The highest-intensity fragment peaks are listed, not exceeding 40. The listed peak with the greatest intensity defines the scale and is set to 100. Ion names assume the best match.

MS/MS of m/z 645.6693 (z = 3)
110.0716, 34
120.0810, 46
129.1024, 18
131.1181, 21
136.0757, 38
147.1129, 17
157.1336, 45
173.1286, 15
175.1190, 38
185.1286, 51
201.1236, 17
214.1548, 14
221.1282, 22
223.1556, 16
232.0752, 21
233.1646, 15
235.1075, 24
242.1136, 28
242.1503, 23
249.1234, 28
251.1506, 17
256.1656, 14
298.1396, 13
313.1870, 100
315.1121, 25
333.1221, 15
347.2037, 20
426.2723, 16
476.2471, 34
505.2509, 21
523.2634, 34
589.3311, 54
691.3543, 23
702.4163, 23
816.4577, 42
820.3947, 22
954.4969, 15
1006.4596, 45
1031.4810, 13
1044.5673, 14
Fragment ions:
ion	m/z
y1	175.1190
y3	347.2037
y4	476.2471
y5	589.3311
y6	702.4163
y7	816.4577
y9	1044.5673
b2	251.1506
b5	523.2634
b7	691.3543
b8	820.3947
b10	1006.4596
b5-H2O	505.2509
a2	223.1556
int(PAE)	298.1396
imm(H)	110.0716
Proposed peptide: HIGQSPAEADLNLLETAR (60%) or HLGQSPAEADLNLLETAR (40%)
Leucine and isoleucine cannot be told apart here.
Precursor neutral mass: 1933.986 Da

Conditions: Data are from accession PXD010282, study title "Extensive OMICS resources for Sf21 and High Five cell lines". The study covers Spodoptera frugiperda and Trichoplusia ni. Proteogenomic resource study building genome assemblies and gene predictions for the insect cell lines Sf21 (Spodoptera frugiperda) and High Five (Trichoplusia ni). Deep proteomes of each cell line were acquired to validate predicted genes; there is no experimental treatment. Sample details: strain: Sf21; material: cells; extract: tryptic peptides, high pH reversed-phase prefractionated; method: MaxQuant Andromeda peak list, HCD FTMS. The digest was prepared with trypsin. Fragment peaks have been charge-reduced to 1+ wherever their charge could be determined.